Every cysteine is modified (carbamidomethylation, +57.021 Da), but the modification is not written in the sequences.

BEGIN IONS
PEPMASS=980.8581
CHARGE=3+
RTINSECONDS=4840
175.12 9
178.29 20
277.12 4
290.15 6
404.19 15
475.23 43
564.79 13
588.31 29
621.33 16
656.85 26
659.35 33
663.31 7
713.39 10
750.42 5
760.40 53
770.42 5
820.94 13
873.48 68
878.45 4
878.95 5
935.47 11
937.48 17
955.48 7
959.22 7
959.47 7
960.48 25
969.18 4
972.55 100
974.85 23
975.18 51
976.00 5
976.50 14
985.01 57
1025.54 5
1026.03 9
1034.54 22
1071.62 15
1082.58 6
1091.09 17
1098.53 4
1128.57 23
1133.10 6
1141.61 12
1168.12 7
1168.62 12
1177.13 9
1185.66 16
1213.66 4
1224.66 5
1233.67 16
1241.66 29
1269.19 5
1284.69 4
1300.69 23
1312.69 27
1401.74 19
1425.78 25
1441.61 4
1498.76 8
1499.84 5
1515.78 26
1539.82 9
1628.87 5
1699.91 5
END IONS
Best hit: FETERPSLPAIALNTDNVVLTAIANDR - very high
Precursor error: +5.9 ppm
Intensity explained: 93%
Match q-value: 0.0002
Organism: Escherichia coli
Residues whose order the peaks leave open: F1-E2, T3-R5, P6-L8, P9-A10
Peak annotations:
175.12  y1
290.15  y2
404.19  y3
475.23  y4
588.31  y5
659.35  y6
760.40  y7
873.48  y8
972.55  y9
1071.62  y10
1185.66  y11
1300.69  y12
1401.74  y13
1515.78  y14
1628.87  y15
1699.91  y16
277.12  b2
663.31  b5
960.48  b8
1128.57  b10
564.79  b10 2+
1241.66  b11
621.33  b11 2+
1312.69  b12
656.85  b12 2+
1425.78  b13
713.39  b13 2+
1539.82  b14
770.42  b14 2+
820.94  b15 2+
878.45  b16 2+
935.47  b17 2+
985.01  b18 2+
1034.54  b19 2+
1091.09  b20 2+
1141.61  b21 2+
1177.13  b22 2+
1233.67  b23 2+
1269.19  b24 2+
1498.76  y14-NH3
976.00  b18-H2O 2+
976.50  b18-NH3 2+
1025.54  b19-H2O 2+
1026.03  b19-NH3 2+
1082.58  b20-NH3 2+
1133.10  b21-NH3 2+
1168.12  b22-H2O 2+
1224.66  b23-H2O 2+
1213.66  a11
1284.69  a12
974.85  precursor-H2O 3+
975.18  precursor-NH3 3+
878.95  b16 2+ 13C
1168.62  b22-H2O 2+ 13C

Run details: Taxonomy: Escherichia coli. Conditions of this sample: fraction: peptide SEC fraction 7. For digestion, trypsin was used. Spectra were acquired by HCD fragmentation; the instrument was Orbitrap Fusion Lumos.